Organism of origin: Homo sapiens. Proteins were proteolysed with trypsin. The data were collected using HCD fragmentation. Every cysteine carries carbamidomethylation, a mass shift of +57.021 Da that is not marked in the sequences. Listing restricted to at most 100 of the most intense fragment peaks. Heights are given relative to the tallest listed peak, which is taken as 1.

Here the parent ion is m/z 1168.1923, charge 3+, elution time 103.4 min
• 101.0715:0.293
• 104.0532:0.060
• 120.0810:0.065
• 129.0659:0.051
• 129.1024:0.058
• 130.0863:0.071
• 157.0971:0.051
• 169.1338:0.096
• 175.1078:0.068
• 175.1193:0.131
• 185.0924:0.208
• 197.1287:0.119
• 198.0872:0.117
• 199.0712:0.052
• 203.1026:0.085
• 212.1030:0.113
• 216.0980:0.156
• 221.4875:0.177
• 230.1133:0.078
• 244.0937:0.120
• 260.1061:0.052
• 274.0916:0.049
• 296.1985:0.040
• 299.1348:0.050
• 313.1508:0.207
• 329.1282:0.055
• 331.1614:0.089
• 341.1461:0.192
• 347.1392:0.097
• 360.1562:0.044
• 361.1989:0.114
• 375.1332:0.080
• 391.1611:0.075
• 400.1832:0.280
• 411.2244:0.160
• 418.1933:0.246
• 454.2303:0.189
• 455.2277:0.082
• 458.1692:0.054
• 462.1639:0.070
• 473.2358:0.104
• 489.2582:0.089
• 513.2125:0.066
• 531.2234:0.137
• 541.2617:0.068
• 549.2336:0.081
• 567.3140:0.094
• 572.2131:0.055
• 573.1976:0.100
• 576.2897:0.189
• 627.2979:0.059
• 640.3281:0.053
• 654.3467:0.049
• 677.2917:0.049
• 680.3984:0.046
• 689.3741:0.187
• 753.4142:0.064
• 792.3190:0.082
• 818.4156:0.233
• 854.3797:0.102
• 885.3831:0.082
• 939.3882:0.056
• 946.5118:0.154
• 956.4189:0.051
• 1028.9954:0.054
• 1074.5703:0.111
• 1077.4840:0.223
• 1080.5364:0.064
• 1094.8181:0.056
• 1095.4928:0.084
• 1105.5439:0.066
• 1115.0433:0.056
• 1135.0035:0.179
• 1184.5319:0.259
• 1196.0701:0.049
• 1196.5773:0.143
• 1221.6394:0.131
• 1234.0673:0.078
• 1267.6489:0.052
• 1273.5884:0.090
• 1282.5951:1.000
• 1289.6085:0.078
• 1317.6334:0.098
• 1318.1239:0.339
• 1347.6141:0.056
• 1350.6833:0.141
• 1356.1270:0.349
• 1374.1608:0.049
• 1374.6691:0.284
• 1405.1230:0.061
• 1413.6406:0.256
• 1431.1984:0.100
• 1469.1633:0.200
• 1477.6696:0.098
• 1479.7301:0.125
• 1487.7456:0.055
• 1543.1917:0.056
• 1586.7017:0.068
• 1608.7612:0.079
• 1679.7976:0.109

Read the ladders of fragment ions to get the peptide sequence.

For the precursor at m/z 1168.1923 in charge state 3+, the neutral mass is 3501.555 Da.

Stepping through the y ions from the C-terminus, beginning from water plus a proton (19.018):
y1 175.1193: +156.1015 = R
y2 361.1989: +186.0796 = W
y3 489.2582: +128.0593 = Q
y4 576.2897: +87.0315 = S
y5 689.3741: +113.0844 = L/I
y6 818.4156: +129.0415 = E
y7 946.5118: +128.0962 = K
y8 1074.5703: +128.0585 = Q
y9 1221.6394: +147.0691 = F
y10 1350.6833: +129.0439 = E
y11 1479.7301: +129.0468 = E
y12 1608.7612: +129.0311 = E
y13 1679.7976: +71.0364 = A
Intact peptide (MH+) less the final y ion: 1822.76 = unidentified residues

b ladder, read from the N-terminal end, beginning with a proton (1.007):
b2 203.1026: +202.0953 = perhaps A + M, or T + T (order unknown)
b3 331.1614: +128.0588 = Q
b4 418.1933: +87.0319 = S
b5 549.2336: +131.0403 = M
b6 677.2917: +128.0581 = Q
b7 792.3190: +115.0273 = D
b8 939.3882: +147.0692 = F

From b 939.3882, y 1679.7976 and the neutral mass: 884.38 = unidentified residues

Result: <202.0953>QSMQDF<884.38>AEEEFQKELSQWR, incomplete where a mass is shown. L = Leu or Ile.

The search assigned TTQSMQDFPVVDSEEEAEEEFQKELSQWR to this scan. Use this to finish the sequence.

TT accounts for the 202.0953 gap (calc. 202.095).
PVVDSEEE accounts for the 884.38 gap (calc. 884.376).
Peptide mass: 3501.552 Da (calculated).

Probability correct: 99%
Interpreted peaks: 101.07 [imm(Q)]; 104.05 [imm(M)]; 120.08 [imm(F)]; 169.13 [PV-28 internal]; 175.11 [a2]; 175.12 [y1]; 185.09 [b2-18]; 197.13 [PV internal]; 198.09 [QS-18 internal]; 203.10 [b2]; 212.10 [TQ-18 internal]; 216.10 [QS internal]; 230.11 [TQ internal]; 244.09 [QD internal]; 260.11 [MQ internal]; 296.20 [PVV internal]; 313.15 [b3-18]; 329.13 [QSM-18 internal]; 331.16 [b3]; 347.14 [QSM internal]; 360.16 [DFP internal]; 361.20 [y2]; 375.13 [MQD internal]; 391.16 [QDF internal]; 400.18 [b4-18]; 411.22 [PVVD internal]; 418.19 [b4]; 462.16 [SMQD internal]; 489.26 [y3]; 531.22 [b5-18]; 549.23 [b5]; 576.29 [y4]; 627.30 [PVVDSE internal]; 677.29 [b6]; 689.37 [y5]; 792.32 [b7]; 818.42 [y6]; 939.39 [b8]; 946.51 [y7]; 1074.57 [y8]; 1077.48 [y17^2]; 1135.00 [y18^2]; 1184.53 [y19^2]; 1221.64 [y9]; 1234.07 [y20^2]; 1273.59 [y21-18^2]; 1282.60 [y21^2]; 1347.61 [y22-17^2]; 1350.68 [y10]; 1356.13 [y22^2]; 1405.12 [y23-17^2]; 1413.64 [y23^2]; 1469.16 [y24-17^2]; 1477.67 [y24^2]; 1479.73 [y11]; 1543.19 [y25^2]; 1586.70 [y26^2]; 1608.76 [y12]; 1679.80 [y13]